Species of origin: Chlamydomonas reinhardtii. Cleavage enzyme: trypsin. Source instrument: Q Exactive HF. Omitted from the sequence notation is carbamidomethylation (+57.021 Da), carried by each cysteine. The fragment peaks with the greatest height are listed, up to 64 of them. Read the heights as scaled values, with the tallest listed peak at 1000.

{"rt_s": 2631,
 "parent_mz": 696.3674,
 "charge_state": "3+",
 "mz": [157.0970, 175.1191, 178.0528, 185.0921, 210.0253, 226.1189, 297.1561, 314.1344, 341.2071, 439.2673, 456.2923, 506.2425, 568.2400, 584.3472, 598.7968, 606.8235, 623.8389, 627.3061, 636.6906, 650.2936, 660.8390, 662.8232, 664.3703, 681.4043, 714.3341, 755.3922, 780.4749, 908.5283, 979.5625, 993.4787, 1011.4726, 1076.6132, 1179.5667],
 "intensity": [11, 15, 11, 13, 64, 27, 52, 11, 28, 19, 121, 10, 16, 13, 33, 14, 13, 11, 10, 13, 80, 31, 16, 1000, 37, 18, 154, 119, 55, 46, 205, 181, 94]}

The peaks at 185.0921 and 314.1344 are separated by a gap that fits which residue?
Taking the difference yields 129.0423, in agreement with glutamate (E), residue mass 129.0426.

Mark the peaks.
175.1191,y1
456.2923,y4
584.3472,y5
681.4043,y6
341.2071,y6^2+
780.4749,y7
908.5283,y8
979.5625,y9
1076.6132,y10
185.0921,b2
314.1344,b3
714.3341,b7
1011.4726,b10
506.2425,b10^2+
1179.5667,b12
439.2673,y4-NH3
664.3703,y6-NH3
568.2400,b6-H2O
993.4787,b10-H2O
157.0970,a2
226.1189,int. PQ
297.1561,int. PAQ
627.3061,int. PEGSQK

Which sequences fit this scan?
- SPEGSQKPAEPAQVPQPIAR: 99%

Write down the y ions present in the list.
y1, y4, y5, y6, y7, y8, y9 and y10.

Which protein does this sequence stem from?
Protein kinase domain-containing protein (CHLRE_02g117050v5, A0A2K3E3D1), residues 14 to 33.

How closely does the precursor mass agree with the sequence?
m/z calculated: 696.3675. Resulting error: -0.2 ppm.